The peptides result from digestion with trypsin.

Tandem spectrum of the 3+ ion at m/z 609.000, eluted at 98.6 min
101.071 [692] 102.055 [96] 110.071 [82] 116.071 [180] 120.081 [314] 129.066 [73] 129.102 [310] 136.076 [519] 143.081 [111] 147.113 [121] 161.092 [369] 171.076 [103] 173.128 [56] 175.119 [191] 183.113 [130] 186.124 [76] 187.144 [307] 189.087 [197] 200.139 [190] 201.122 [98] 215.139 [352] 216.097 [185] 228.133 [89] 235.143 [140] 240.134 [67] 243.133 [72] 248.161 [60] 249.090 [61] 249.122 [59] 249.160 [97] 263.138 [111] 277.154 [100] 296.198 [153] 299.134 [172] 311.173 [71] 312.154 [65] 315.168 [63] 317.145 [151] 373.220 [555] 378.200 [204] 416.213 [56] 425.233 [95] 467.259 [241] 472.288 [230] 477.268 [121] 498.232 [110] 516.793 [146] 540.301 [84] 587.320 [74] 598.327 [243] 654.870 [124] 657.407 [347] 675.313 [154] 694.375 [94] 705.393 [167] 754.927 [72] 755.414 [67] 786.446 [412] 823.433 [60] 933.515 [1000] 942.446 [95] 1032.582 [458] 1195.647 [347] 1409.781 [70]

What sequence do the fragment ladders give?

Neutral precursor mass: 1823.978 Da, from m/z 609.000 at charge 3+.

y-ion series, C-terminus onward, starting at 19.018 (water plus a proton):
y1 175.119: +156.101 = R
y3 373.220: +198.101 = a gap (could be P + T, in either order)
y4 472.288: +99.068 = V
y5 657.407: +185.119 = K(+57.02)
y6 786.446: +129.039 = E
y7 933.515: +147.069 = F
y8 1032.582: +99.067 = V
y9 1195.647: +163.065 = Y
y11 1409.781: +214.134 = a gap (could be L/I + T, in either order)
Delta mass, final y ion to intact peptide (MH+): 415.20 = residues not identified by this step

b-ion series, N-terminus onward, starting at 1.007 (a proton):
b2 189.087: +188.080 = a gap (could be G + M, or S + T, in either order)
b3 317.145: +128.058 = Q
b4 416.213: +99.068 = V

Result: (188.080 Da)QV(214.134 Da)YVFEK[Carbamidomethyl]V(198.101 Da)R, incomplete where a mass is shown.

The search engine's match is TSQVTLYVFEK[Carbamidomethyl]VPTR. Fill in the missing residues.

TS accounts for the 188.080 gap (calc. 188.080).
TL accounts for the 214.134 gap (calc. 214.132).
PT accounts for the 198.101 gap (calc. 198.100).
Total: 1823.978 Da calculated, 1823.978 Da from the precursor.

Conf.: high
Assignments: {"101.071": "Imm-Q", "102.055": "Imm-E", "120.081": "Imm-F", "136.076": "Imm-Y", "161.092": "a2", "171.076": "b2-H2O", "173.128": "int. VT-CO", "175.119": "y1", "183.113": "int. VT-H2O", "187.144": "int. TL-CO", "189.087": "b2", "201.122": "int. VT", "215.139": "int. TL", "216.097": "int. SQ", "228.133": "y4-NH3++", "235.143": "int. YV-CO", "249.160": "int. LY-CO", "263.138": "int. YV", "277.154": "int. LY", "299.134": "b3-H2O", "315.168": "int. EK[Carbamidomethyl]", "317.145": "b3", "373.220": "y3", "378.200": "int. TLY", "416.213": "b4", "467.259": "y7++", "472.288": "y4", "477.268": "int. VTLY", "516.793": "y8++", "598.327": "y9++", "654.870": "y10++", "657.407": "y5", "705.393": "y11++", "754.927": "y12++", "786.446": "y6", "933.515": "y7", "1032.582": "y8", "1195.647": "y9", "1409.781": "y11"}